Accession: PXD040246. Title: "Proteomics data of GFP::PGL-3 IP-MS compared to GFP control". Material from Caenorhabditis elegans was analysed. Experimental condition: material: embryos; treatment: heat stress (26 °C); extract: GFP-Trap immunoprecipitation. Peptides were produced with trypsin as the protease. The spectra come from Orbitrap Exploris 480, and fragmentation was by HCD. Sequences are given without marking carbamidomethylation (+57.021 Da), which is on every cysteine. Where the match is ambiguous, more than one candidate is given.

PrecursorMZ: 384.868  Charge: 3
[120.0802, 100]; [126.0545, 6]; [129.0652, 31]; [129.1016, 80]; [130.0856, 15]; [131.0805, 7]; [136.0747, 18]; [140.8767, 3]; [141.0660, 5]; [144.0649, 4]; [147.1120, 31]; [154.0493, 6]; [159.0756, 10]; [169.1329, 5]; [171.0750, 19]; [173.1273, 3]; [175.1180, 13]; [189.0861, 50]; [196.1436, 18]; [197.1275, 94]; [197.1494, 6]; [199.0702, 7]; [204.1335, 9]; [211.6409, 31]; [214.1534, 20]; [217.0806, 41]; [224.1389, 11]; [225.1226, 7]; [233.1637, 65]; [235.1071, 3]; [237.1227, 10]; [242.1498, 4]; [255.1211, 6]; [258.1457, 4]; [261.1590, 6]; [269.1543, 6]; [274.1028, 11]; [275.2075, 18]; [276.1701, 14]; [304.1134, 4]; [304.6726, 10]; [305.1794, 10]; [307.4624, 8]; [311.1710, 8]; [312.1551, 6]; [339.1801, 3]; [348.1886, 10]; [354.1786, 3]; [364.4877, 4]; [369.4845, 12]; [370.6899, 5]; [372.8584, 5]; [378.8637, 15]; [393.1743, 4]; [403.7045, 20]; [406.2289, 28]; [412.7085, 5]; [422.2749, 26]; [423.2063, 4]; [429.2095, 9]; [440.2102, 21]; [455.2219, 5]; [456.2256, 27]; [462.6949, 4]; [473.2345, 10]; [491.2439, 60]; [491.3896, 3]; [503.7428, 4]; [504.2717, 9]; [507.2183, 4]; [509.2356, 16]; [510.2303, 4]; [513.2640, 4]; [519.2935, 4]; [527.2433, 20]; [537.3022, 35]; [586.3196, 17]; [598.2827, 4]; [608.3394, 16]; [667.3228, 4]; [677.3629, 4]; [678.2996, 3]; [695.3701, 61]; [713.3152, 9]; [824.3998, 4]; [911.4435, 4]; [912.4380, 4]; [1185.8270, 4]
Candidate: QISESADFKK
Assignment confidence: very high, 99%
Modifications: none; Molecular formula: C50H81N13O18; Calculated mass: 1151.5823 Da; Explained intensity: 57%; Backbone bonds with an ion: 8 of 9; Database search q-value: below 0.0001; Protein: T-complex protein 11-like protein 1 (CELE_M05D6.2, G5ECL1); Precursor neutral mass: 1151.582 Da; Residues whose order the peaks leave open: Q1-I2
Peaks accounted for: 120.0802 imm(F); 129.1016 y1-H2O; 130.0856 y1-NH3; 131.0805 int SA-CO; 141.0660 int SA-H2O; 147.1120 y1; 159.0756 int SA; 189.0861 int SE-CO; 199.0702 int SE-H2O; 211.6409 y3++; 214.1534 a2; 217.0806 int SE; 224.1389 b2-H2O; 225.1226 b2-NH3; 242.1498 b2; 269.1543 y4++; 274.1028 int SAD; 275.2075 y2; 276.1701 int FK; 304.1134 int SES; 304.6726 y5++; 311.1710 b3-H2O; 312.1551 b3-NH3; 339.1801 y6-H2O++; 348.1886 y6++; 378.8637 parent-H2O+++; 403.7045 y7-H2O++; 412.7085 y7++; 422.2749 y3; 440.2102 b4-H2O; 456.2256 y8++; 503.7428 b9++; 519.2935 y4-H2O; 527.2433 b5-H2O; 537.3022 y4; 598.2827 b6-H2O; 608.3394 y5; 677.3629 y6-H2O; 695.3701 y6; 911.4435 y8